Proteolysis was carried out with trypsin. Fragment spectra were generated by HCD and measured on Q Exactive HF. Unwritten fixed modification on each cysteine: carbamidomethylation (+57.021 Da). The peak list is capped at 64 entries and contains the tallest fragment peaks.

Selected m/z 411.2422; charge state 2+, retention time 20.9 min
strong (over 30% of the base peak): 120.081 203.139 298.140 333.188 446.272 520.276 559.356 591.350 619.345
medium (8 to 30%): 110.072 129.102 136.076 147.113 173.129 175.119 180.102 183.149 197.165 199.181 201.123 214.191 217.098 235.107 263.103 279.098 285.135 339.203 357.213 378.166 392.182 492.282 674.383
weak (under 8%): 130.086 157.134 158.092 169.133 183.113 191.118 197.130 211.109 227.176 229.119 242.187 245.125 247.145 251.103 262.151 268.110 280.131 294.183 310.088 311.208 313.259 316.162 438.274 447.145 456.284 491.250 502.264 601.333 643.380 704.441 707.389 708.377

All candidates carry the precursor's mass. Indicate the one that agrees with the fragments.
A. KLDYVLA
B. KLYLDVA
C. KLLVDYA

Option A. Ion matches (b and y): 5 for A, 1 for B and 1 for C.

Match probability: 85%
Peak identities:
619.345	b5
591.350	a5
520.276	b4
203.139	y2
357.213	b3
136.076	Imm-Y
214.191	a2
339.203	b3-18
492.282	a4
242.187	b2
601.333	b5-18
502.264	b4-18